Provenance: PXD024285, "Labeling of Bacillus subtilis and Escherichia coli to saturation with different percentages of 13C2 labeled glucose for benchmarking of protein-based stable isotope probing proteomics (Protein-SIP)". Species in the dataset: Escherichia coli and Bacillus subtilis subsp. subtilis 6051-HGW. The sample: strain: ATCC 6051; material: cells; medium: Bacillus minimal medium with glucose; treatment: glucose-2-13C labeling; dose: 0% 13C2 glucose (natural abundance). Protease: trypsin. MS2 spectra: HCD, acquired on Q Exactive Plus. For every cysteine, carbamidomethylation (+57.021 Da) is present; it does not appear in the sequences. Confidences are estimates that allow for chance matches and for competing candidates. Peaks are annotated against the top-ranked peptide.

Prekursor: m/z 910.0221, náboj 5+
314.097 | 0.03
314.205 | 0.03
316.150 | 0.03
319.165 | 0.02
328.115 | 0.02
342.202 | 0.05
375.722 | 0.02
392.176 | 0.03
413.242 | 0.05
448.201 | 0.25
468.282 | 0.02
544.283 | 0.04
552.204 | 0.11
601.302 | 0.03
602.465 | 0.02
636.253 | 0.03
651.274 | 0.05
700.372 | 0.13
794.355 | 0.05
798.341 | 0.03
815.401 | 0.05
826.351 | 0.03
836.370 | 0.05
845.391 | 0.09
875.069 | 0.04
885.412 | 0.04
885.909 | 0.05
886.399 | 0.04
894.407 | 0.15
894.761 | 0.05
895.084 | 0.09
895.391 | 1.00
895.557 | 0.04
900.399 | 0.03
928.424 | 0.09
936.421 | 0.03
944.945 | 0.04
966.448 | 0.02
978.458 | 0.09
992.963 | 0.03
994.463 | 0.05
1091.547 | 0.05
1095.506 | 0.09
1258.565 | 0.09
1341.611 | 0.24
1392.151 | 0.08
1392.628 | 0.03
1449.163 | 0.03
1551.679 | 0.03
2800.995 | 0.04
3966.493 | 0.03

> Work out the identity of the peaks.
392.176: y3 +GCR | 552.204: y4 +C | 651.274: y5 +V | 798.341: y6 +F | 895.391: y7 +P | 448.201: y7^2+ | 994.463: y8 +V | 1095.506: y9 +T | 1258.565: y10 +Y | 1341.611: y22^2+ | 1392.151: y23^2+ +T | 928.424: y23^3+ | 342.202: b3 +VLE | 413.242: b4 +A | 544.283: b5 +M | 601.302: b6 +G | 700.372: b7 +V | 815.401: b8 +D | 978.458: b9 +Y | 1091.547: b10 +I | 1551.679: b14 | 314.205: a3 | 316.150: SEV internal

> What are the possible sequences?
- VLEAMGVDYIDESEVLTPADEEFHLNKNEYTVPFVCGCR, probability 0.99

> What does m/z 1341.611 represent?
The peak at m/z 1341.611 belongs to y22^2+, i.e. the last 22 residues (PADEEFHLNKNEYTVPFVCGCR), charge 2+.

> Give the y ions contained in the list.
y3, y4, y5, y6, y7, y8, y9, y10, y22 and y23.

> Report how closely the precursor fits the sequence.
The calculated m/z is 910.0236, so the error is -1.6 ppm.